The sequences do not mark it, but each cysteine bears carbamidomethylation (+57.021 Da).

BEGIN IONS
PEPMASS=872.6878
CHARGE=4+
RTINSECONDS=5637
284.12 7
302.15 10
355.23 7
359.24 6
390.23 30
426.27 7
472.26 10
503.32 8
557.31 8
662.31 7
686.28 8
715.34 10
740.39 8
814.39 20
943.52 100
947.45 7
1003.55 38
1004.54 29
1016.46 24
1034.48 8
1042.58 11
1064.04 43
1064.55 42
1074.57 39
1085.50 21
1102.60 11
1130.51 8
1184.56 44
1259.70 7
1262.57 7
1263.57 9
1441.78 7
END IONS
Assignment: FATVGGEAVDSVEVPDDLNMKDGVVPNQTISVGK (prob. 90%)
Elemental formula: C150H243N39O54S; Monoisotopic mass: 3486.7188 Da; Explained intensity: 50%; From protein: Regulatory protein MsrR (IGS65_004160, A0AAX1K4H7); Protein's organism: Streptococcus mutans; Precursor neutral mass: 3486.722 Da; Order not fixed by the main ion series: F1-E7, A8-D10, V12-E13, P15-M20, K21-V24, P26-T29, S31-K34
Ion assignments: 943.52 is y9, 1064.04 is y20++, 390.23 is y4, 1016.46 is b11-H2O, 1042.58 is y10, 472.26 is y9++, 715.34 is b8-H2O, 302.15 is b3-H2O, 1263.57 is b13 isotope, 686.28 is int. PDDLNM, 1034.48 is b11, 503.32 is y5, 1441.78 is y14, 1262.57 is b13, 947.45 is b10, 662.31 is b7

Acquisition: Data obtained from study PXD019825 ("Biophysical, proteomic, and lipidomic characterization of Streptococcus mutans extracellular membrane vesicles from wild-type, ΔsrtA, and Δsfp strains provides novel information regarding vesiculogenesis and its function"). Taxonomy: Streptococcus mutans serotype C. Sample conditions: material: cytoplasmic membrane; medium: Terleckyj defined medium; genotype: srtA deletion. Peptides were produced with trypsin as the protease. The data come from Q Exactive HF.